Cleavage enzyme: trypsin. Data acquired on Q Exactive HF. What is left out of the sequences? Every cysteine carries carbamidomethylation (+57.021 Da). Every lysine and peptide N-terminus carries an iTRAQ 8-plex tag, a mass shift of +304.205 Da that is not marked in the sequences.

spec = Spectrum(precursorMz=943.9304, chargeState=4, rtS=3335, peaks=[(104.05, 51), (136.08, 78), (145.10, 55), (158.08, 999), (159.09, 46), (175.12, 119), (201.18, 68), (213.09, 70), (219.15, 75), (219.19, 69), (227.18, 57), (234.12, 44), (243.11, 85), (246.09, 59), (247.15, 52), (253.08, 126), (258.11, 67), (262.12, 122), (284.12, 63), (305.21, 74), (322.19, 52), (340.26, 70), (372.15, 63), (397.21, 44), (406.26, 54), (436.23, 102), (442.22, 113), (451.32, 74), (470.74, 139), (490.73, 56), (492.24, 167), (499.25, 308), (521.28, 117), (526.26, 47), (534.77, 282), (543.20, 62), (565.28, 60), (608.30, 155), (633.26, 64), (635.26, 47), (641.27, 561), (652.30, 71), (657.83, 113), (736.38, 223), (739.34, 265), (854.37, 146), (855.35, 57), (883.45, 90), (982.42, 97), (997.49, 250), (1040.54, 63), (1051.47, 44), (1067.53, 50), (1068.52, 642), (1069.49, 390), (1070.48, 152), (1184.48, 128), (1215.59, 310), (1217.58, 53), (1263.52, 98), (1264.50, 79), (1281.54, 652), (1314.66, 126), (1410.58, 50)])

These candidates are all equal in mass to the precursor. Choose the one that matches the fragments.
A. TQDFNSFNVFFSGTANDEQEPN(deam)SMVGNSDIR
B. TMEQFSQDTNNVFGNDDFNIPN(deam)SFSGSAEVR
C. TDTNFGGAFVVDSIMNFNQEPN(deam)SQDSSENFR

Option C.

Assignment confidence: probable
Fragment assignments: Imm-M = 104.05, y1 = 175.12, internal PN(deam) = 213.09, internal FV-CO = 219.15, internal NF-CO = 234.12, internal NQ = 243.11, internal MN = 246.09, internal FV = 247.15, internal QE = 258.11, internal NF = 262.12, y2 = 322.19, internal NQE = 372.15, b1 = 406.26, y3 = 436.23, b2 = 521.28, internal PN(deam)SQD = 543.20, y4 = 565.28, y11(2+) = 641.27, y5 = 652.30, b4 = 736.38, y6 = 739.34, y7 = 854.37, b5 = 883.45, y8 = 982.42, b7 = 997.49, a8 = 1040.54, b8 = 1068.52, y10 = 1184.48, b9 = 1215.59, y11-H2O = 1263.52, y11-NH3 = 1264.50, y11 = 1281.54, b10 = 1314.66, y12 = 1410.58